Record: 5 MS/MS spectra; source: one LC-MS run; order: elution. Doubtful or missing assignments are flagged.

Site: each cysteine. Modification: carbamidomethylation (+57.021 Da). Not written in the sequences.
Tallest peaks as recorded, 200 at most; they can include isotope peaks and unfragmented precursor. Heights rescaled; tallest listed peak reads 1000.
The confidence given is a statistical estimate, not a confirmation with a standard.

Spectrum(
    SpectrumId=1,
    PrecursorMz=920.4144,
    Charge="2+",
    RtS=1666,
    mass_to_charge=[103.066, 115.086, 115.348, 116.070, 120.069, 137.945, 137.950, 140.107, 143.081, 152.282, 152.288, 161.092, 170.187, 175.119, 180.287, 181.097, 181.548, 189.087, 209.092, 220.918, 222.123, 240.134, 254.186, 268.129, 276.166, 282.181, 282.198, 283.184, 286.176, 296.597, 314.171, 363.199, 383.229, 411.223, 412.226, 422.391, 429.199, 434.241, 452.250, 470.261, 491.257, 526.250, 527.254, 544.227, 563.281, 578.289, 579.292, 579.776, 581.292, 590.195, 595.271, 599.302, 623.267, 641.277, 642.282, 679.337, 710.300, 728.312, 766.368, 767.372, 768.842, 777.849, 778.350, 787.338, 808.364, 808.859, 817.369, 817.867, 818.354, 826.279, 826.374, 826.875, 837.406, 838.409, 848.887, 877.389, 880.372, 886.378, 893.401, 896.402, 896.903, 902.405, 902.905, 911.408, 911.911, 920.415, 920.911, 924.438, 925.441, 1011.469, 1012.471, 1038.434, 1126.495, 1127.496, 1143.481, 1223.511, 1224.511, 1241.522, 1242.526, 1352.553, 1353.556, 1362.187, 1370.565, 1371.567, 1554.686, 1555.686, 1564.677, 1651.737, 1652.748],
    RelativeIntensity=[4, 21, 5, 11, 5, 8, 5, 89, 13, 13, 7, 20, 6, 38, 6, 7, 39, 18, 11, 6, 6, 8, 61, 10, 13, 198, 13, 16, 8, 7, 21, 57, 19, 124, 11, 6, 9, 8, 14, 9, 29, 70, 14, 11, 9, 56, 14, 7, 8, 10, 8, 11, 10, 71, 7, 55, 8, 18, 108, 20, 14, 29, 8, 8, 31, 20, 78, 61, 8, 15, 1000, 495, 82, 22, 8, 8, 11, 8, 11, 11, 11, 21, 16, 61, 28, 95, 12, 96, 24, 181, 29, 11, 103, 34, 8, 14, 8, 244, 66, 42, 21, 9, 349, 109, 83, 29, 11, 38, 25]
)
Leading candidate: STPK(prop)EDDSSASTSQSTR (confidence 90%)
Monoisotopic mass: 1838.8130 Da
Mass error: +0.7 ppm
Backbone bonds with an ion: 15 of 16
Interpreted peaks:
m/z 161.092: a2
m/z 175.119: y1
m/z 189.087: b2
m/z 254.186: int PK(prop)-28
m/z 268.129: b3-18
m/z 276.166: y2
m/z 282.181: int PK(prop)
m/z 283.184: int PK(prop) iso1
m/z 286.176: int K(prop)E-28
m/z 314.171: int K(prop)E
m/z 363.199: y3
m/z 383.229: int TPK(prop)
m/z 411.223: int PK(prop)E
m/z 412.226: int PK(prop)E iso1
m/z 429.199: int K(prop)ED
m/z 452.250: b4-18
m/z 470.261: b4
m/z 491.257: y4
m/z 526.250: int PK(prop)ED
m/z 527.254: int PK(prop)ED iso1
m/z 544.227: int K(prop)EDD
m/z 578.289: y5
m/z 579.292: y5 iso1
m/z 581.292: b5-18
m/z 599.302: b5
m/z 641.277: int PK(prop)EDD
m/z 642.282: int PK(prop)EDD iso1
m/z 679.337: y6
m/z 728.312: int PK(prop)EDDS
m/z 766.368: y7
m/z 767.372: y7 iso1
m/z 768.842: y14-18(2+)
m/z 777.849: y14(2+)
m/z 778.350: y14(2+) iso1
m/z 817.369: y15-18(2+)
m/z 817.867: y15-18(2+) iso1
m/z 826.374: y15(2+)
m/z 826.875: y15(2+) iso1
m/z 837.406: y8
m/z 838.409: y8 iso1
m/z 911.408: precursor-18(2+)
m/z 911.911: precursor-18(2+) iso1
m/z 920.415: precursor(2+)
m/z 920.911: precursor(2+) iso1
m/z 924.438: y9
m/z 925.441: y9 iso1
m/z 1011.469: y10
m/z 1012.471: y10 iso1
m/z 1126.495: y11
m/z 1127.496: y11 iso1
m/z 1143.481: b11-18
m/z 1223.511: y12-18
m/z 1224.511: y12-18 iso1
m/z 1241.522: y12
m/z 1242.526: y12 iso1
m/z 1352.553: y13-18
m/z 1353.556: y13-18 iso1
m/z 1370.565: y13
m/z 1371.567: y13 iso1
m/z 1554.686: y14
m/z 1555.686: y14 iso1
m/z 1651.737: y15
m/z 1652.748: y15 iso1

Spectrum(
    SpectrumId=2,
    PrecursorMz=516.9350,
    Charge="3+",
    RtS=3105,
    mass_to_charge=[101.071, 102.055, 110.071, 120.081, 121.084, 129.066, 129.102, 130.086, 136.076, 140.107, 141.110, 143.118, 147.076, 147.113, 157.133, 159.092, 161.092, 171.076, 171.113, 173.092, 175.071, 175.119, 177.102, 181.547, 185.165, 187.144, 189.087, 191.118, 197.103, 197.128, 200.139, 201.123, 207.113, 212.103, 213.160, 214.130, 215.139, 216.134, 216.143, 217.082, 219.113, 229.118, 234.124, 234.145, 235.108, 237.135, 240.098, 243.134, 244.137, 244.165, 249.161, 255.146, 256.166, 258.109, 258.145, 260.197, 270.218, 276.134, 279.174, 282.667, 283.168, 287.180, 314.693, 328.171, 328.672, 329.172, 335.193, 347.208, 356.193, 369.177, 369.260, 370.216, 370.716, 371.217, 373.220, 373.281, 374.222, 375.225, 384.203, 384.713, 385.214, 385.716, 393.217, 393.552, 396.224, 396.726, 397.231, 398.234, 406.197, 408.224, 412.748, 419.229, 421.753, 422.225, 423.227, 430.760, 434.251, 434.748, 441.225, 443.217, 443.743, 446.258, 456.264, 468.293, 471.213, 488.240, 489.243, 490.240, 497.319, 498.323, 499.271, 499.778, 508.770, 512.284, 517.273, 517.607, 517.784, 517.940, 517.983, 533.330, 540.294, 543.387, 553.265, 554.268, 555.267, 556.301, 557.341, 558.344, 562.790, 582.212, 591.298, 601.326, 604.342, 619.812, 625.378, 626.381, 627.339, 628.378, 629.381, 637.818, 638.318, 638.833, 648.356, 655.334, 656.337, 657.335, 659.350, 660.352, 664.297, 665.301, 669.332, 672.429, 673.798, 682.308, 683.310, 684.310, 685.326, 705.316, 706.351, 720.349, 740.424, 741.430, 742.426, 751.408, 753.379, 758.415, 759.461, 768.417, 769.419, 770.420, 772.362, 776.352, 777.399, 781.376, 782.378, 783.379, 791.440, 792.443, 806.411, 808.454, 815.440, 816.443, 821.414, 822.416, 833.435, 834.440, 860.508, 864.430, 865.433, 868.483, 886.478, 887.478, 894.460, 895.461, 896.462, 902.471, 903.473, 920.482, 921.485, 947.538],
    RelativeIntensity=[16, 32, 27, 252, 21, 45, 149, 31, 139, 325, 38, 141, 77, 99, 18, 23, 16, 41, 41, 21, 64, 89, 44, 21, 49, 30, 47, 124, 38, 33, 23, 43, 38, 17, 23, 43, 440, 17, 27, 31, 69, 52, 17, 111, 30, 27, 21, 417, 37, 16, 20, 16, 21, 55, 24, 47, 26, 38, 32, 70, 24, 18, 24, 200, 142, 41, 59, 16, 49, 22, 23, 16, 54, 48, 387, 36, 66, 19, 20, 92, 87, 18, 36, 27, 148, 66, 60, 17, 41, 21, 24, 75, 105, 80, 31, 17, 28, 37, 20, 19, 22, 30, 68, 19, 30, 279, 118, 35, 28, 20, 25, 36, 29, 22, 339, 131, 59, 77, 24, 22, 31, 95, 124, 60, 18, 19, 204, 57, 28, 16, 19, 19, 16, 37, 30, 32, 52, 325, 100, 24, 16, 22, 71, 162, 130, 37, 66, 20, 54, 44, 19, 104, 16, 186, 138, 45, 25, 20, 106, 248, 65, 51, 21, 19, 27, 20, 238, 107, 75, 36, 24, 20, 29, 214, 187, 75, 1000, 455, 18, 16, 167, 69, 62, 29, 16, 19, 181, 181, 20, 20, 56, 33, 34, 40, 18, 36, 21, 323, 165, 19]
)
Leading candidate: GRPCK(prop)IVEMSTSK (confidence 90%)
Monoisotopic mass: 1547.7800 Da
Mass error: +2.1 ppm
Backbone bonds with an ion: 11 of 12
Interpreted peaks:
m/z 102.055: imm. E
m/z 129.102: y1-18
m/z 130.086: y1-17
m/z 147.113: y1
m/z 197.103: b2-17
m/z 214.130: b2
m/z 216.134: y2-18
m/z 234.145: y2
m/z 328.171: b5(2+)
m/z 328.672: b5(2+) iso1
m/z 329.172: b5(2+) iso2
m/z 335.193: y3
m/z 384.713: b6(2+)
m/z 385.214: b6(2+) iso1
m/z 385.716: b6(2+) iso2
m/z 422.225: y4
m/z 423.227: y4 iso1
m/z 434.251: b7(2+)
m/z 443.217: a4
m/z 471.213: b4
m/z 553.265: y5
m/z 554.268: y5 iso1
m/z 555.267: y5 iso2
m/z 619.812: y10(2+)
m/z 627.339: a5
m/z 655.334: b5
m/z 656.337: b5 iso1
m/z 657.335: b5 iso2
m/z 664.297: y6-18
m/z 665.301: y6-18 iso1
m/z 682.308: y6
m/z 683.310: y6 iso1
m/z 684.310: y6 iso2
m/z 740.424: a6
m/z 741.430: a6 iso1
m/z 742.426: a6 iso2
m/z 768.417: b6
m/z 769.419: b6 iso1
m/z 770.420: b6 iso2
m/z 781.376: y7
m/z 782.378: y7 iso1
m/z 783.379: y7 iso2
m/z 894.460: y8

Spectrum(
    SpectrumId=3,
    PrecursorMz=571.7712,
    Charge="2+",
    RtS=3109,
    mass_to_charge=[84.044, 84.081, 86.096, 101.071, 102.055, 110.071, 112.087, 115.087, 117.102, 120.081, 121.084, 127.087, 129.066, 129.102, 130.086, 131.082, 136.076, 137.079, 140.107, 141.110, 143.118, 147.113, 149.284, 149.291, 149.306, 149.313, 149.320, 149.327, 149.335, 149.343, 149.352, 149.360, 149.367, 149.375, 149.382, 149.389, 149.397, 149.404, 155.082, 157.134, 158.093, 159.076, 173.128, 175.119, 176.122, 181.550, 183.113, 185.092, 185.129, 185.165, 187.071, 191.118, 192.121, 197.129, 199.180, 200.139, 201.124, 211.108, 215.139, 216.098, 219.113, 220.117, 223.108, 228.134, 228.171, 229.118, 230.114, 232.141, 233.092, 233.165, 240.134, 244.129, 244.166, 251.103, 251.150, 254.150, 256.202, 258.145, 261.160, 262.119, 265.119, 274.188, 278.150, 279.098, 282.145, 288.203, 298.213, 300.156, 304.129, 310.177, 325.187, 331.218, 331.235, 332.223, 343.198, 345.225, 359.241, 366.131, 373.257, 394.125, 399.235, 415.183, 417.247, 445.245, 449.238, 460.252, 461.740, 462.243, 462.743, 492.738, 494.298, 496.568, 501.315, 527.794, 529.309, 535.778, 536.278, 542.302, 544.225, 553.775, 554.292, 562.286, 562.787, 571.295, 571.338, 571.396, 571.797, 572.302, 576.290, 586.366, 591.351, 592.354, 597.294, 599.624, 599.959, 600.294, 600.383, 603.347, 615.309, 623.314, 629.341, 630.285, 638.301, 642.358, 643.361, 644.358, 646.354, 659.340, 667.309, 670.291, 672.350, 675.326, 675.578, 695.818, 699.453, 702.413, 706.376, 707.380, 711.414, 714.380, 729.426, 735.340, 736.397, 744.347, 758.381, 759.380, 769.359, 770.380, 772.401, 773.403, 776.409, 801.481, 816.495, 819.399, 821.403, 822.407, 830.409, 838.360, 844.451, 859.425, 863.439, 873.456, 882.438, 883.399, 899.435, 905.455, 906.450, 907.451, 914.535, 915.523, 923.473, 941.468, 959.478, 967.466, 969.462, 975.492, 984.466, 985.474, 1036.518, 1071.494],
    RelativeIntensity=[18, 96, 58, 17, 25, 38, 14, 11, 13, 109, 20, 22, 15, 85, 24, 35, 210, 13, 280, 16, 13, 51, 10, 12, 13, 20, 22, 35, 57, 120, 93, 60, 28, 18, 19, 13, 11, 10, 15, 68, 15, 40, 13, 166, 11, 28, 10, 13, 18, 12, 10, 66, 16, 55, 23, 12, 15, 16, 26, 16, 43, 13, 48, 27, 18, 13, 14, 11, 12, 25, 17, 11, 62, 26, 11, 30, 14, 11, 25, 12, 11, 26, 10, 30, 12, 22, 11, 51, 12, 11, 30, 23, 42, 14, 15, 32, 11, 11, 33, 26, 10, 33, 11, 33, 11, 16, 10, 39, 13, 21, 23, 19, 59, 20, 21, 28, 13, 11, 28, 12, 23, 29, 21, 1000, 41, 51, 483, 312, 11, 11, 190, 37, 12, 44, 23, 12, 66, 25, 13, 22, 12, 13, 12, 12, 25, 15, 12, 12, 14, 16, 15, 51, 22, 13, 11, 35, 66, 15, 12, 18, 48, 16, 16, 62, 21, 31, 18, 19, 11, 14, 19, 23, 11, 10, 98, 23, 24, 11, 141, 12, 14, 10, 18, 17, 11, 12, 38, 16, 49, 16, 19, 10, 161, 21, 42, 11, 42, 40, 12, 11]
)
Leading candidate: ASYDDPYK(prop)K (confidence 90%)
Monoisotopic mass: 1141.5292 Da
Mass error: -1.1 ppm
Backbone bonds with an ion: 8 of 8
Interpreted peaks:
m/z 84.081: imm. K-17
m/z 129.102: y1-18
m/z 130.086: y1-17
m/z 131.082: a2
m/z 136.076: imm. Y
m/z 137.079: imm. Y iso1
m/z 147.113: y1
m/z 159.076: b2
m/z 304.129: b3-18
m/z 331.235: y2
m/z 492.738: y7(2+)
m/z 494.298: y3
m/z 591.351: y4
m/z 592.354: y4 iso1
m/z 706.376: y5
m/z 707.380: y5 iso1
m/z 821.403: y6
m/z 822.407: y6 iso1
m/z 984.466: y7
m/z 985.474: y7 iso1
m/z 1071.494: y8

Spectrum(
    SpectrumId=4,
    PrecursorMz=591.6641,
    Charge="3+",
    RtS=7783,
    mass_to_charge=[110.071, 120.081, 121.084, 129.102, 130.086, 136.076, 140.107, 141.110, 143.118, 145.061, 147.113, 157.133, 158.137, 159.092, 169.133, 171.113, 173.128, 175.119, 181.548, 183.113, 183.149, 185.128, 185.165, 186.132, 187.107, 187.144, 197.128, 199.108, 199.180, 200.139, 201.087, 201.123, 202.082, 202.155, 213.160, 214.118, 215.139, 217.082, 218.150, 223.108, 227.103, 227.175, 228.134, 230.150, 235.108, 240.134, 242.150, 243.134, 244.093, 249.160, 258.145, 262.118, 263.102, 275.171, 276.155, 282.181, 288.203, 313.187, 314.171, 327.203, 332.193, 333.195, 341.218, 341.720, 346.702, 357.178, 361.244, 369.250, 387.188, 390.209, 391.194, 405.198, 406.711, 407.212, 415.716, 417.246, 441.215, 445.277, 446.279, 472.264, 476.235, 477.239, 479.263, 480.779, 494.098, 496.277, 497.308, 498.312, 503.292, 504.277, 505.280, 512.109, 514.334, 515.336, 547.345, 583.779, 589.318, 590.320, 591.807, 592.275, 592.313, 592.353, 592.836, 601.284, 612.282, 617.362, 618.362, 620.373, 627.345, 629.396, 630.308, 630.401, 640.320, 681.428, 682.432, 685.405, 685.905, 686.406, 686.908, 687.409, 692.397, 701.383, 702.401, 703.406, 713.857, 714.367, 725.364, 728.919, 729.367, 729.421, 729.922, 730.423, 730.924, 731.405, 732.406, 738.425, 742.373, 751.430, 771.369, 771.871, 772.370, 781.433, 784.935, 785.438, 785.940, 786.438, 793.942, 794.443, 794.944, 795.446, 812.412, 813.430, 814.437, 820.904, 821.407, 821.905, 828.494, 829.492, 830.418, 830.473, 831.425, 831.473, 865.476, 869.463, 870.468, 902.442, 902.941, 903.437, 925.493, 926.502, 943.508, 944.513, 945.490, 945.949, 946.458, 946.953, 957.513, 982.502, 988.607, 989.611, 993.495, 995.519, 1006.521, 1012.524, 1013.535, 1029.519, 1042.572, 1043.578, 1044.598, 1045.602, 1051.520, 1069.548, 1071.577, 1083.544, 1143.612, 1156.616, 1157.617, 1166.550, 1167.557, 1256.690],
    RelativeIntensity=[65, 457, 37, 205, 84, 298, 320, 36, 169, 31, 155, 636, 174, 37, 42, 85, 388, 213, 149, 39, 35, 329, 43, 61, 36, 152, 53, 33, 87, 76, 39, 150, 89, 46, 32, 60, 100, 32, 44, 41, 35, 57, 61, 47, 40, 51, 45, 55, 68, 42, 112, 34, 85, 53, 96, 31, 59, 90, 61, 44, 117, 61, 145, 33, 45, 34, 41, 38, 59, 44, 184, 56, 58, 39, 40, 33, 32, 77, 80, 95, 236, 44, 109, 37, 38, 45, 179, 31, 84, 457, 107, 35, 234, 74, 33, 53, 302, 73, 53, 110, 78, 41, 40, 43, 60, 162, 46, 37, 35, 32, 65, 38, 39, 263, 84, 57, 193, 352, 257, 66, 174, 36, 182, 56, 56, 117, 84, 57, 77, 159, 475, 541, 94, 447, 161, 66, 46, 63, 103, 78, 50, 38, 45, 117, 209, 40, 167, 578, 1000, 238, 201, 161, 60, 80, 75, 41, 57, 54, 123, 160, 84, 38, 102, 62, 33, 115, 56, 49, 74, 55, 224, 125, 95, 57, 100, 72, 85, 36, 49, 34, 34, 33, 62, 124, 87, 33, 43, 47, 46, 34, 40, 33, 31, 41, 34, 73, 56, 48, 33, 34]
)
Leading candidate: TKGVDEVTIVNILTN(deam)R (confidence 98%)
Monoisotopic mass: 1771.9680 Da
Mass error: +1.4 ppm
Backbone bonds with an ion: 11 of 15
Interpreted peaks:
m/z 175.119: y1
m/z 202.155: a2
m/z 230.150: b2
m/z 391.194: y3
m/z 406.711: b8-18(2+)
m/z 407.212: b8-18(2+) iso1
m/z 415.716: b8(2+)
m/z 496.277: y13(3+)
m/z 504.277: y4
m/z 505.280: y4 iso1
m/z 617.362: y5
m/z 618.362: y5 iso1
m/z 630.308: b6
m/z 731.405: y6
m/z 732.406: y6 iso1
m/z 812.412: b8-18
m/z 830.418: b8
m/z 830.473: y7
m/z 831.425: b8 iso1
m/z 831.473: y7 iso1
m/z 925.493: b9-18
m/z 926.502: b9-18 iso1
m/z 943.508: b9
m/z 944.513: b9 iso1
m/z 1042.572: b10
m/z 1043.578: b10 iso1
m/z 1044.598: y9
m/z 1045.602: y9 iso1
m/z 1156.616: b11
m/z 1157.617: b11 iso1

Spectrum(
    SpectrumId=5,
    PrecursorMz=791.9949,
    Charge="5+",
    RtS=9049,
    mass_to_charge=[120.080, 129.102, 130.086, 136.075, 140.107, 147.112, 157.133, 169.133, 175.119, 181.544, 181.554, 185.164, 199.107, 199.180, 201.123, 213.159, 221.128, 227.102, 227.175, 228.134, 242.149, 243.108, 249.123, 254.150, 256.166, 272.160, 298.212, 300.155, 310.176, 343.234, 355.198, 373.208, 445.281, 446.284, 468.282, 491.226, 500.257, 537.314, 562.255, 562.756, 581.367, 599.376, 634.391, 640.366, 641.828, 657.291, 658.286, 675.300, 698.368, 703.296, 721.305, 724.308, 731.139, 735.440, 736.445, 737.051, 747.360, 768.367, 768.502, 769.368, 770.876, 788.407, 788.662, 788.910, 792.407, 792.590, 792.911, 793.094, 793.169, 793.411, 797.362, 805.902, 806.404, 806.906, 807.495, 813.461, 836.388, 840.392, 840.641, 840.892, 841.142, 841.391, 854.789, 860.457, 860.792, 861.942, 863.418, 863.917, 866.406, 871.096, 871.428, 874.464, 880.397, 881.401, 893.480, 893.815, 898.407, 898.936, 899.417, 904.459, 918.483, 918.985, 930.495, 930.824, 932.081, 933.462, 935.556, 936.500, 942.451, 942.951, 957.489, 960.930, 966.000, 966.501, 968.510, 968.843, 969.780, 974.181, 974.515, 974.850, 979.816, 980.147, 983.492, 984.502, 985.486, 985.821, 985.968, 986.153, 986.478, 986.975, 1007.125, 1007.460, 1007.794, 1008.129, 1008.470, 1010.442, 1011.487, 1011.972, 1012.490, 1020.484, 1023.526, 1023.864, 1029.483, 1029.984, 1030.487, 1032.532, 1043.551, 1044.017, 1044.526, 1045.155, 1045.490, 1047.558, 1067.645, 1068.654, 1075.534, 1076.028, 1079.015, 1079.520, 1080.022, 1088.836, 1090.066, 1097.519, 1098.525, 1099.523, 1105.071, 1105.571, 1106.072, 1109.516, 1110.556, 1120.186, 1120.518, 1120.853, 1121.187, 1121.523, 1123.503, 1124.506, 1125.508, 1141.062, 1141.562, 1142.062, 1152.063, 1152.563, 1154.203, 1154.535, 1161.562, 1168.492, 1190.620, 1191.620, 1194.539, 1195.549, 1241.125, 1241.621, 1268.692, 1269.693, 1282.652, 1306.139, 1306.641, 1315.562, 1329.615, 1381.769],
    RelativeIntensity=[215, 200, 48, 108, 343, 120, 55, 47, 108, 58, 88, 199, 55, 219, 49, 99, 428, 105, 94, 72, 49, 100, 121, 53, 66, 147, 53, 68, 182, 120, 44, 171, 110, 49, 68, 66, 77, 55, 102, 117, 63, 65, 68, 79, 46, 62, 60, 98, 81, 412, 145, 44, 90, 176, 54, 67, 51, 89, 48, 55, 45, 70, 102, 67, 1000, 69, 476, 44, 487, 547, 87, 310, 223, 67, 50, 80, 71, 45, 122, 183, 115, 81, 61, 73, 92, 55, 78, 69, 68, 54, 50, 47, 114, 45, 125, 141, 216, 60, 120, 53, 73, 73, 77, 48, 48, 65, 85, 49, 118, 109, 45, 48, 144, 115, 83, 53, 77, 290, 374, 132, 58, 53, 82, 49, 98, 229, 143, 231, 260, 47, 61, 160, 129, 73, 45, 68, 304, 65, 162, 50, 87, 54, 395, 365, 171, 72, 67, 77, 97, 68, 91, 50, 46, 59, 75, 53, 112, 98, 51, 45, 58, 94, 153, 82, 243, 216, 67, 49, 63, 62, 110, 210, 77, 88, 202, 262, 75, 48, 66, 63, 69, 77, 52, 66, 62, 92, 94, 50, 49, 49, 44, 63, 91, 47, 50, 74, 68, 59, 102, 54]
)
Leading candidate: QEFLLRRFSFSGN(deam)TLVSSSADPEGHFETPIWIER picked at isotope +2 (confidence 65%); Q(deam)EFLLRRFSFSGNTLVSSSADPEGHFETPIWIER picked at isotope +2 (confidence 20%)
Interpreted peaks (first sequence):
m/z 120.080: imm. F
m/z 175.119: y1
m/z 805.902: y13(2+)
m/z 806.404: y13(2+) iso1
m/z 806.906: y13(2+) iso2
m/z 813.461: y6
m/z 863.418: y14(2+)
m/z 863.917: y14(2+) iso1
m/z 898.936: y15(2+)
m/z 942.451: y16(2+)
m/z 942.951: y16(2+) iso1
m/z 985.968: y17(2+)
m/z 986.478: y17(2+) iso1
m/z 986.975: y17(2+) iso2
m/z 1020.484: y18-18(2+)
m/z 1029.483: y18(2+)
m/z 1029.984: y18(2+) iso1
m/z 1030.487: y18(2+) iso2
m/z 1043.551: y8
m/z 1079.015: y19(2+)
m/z 1079.520: y19(2+) iso1
m/z 1080.022: y19(2+) iso2
m/z 1190.620: y9
m/z 1191.620: y9 iso1

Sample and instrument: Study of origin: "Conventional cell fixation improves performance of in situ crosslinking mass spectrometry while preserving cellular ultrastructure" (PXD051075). Species in the dataset: Escherichia coli and Homo sapiens. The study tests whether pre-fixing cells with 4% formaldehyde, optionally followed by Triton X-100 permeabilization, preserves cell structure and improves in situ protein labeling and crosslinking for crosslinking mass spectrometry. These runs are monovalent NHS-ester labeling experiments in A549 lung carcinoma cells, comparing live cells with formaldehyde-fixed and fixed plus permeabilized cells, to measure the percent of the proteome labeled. Recorded for this sample: strain: A549; material: cells; treatment: 4% formaldehyde fixation; dose: 1 mM labeling reagent; time: 30 min labeling; medium: Ham's F-12K with 10% FBS. Digestion enzyme: trypsin. Acquired on Orbitrap Eclipse with HCD.